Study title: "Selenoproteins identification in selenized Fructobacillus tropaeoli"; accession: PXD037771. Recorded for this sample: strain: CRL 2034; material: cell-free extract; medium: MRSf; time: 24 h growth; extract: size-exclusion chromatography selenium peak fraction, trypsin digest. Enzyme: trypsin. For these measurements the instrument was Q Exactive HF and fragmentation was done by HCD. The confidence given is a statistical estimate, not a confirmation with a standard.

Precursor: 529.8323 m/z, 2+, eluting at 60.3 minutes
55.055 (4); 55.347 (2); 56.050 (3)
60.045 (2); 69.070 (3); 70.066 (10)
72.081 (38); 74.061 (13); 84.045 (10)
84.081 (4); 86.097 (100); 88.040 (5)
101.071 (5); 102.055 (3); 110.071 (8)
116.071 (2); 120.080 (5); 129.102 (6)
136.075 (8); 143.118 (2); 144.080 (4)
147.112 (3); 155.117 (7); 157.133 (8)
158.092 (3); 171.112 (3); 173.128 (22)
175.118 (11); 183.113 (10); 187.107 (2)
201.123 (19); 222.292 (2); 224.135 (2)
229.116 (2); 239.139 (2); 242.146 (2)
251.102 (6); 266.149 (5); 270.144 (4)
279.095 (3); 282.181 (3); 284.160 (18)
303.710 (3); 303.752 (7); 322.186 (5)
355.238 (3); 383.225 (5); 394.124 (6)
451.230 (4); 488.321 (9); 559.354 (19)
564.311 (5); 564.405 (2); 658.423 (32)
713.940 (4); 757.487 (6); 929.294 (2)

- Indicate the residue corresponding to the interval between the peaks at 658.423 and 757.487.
  A residue mass of 99.068, that of valine (V), matches the observed gap of 99.064.

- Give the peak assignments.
  175.118 (y1 +R), 488.321 (y4 +SIL), 559.354 (y5 +A), 658.423 (y6 +V), 757.487 (y7 +V), 201.123 (b2 +LS), 158.092 (y1-NH3), 183.113 (b2-H2O), 284.160 (b3-H2O), 383.225 (b4-H2O), 173.128 (a2), 143.118 (internal-VA-CO), 171.112 (internal-VA), 60.045 (imm S), 72.081 (imm V), 74.061 (imm T), 86.097 (imm L/I)

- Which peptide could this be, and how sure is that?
  LSTVVASILR
Assignment confidence: 99%
Lower-ranked matches: none close

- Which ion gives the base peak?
  m/z 86.097 is due to imm L/I, that is, the immonium ion of leucine or isoleucine.

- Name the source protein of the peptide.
  Large ribosomal subunit protein uL13 (rplM, A0A3F3H1N0), residues 29 to 38.